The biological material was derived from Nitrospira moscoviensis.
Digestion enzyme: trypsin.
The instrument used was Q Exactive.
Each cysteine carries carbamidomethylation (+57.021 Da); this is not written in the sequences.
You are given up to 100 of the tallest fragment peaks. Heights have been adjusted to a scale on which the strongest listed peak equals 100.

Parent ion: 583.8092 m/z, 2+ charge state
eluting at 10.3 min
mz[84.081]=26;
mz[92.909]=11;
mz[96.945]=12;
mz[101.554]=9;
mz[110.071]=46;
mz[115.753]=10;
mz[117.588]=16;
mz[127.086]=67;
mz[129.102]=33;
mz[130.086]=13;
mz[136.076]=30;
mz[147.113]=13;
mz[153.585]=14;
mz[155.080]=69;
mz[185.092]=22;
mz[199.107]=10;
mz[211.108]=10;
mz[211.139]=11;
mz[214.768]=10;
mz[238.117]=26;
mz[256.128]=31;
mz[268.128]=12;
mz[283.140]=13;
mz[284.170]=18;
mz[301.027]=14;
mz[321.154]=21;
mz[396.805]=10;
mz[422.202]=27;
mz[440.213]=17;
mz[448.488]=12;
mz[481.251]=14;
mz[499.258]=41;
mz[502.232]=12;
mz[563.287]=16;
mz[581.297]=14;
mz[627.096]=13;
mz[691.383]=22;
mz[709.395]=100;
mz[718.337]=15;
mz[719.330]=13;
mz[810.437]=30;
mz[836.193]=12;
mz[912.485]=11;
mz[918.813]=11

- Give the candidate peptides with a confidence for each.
  GPTTTPIGTGHK
Assignment confidence: 99%

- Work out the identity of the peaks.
  147.113 (y1), 284.170 (y2), 499.258 (y5), 709.395 (y7), 810.437 (y8), 155.080 (b2), 256.128 (b3), 129.102 (y1-H2O), 130.086 (y1-NH3), 481.251 (y5-H2O), 691.383 (y7-H2O), 238.117 (b3-H2O), 440.213 (b5-H2O), 127.086 (a2), 199.107 (PT internal), 563.287 (PIGTGH internal), 84.081 (Imm-K-NH3), 110.071 (Imm-H)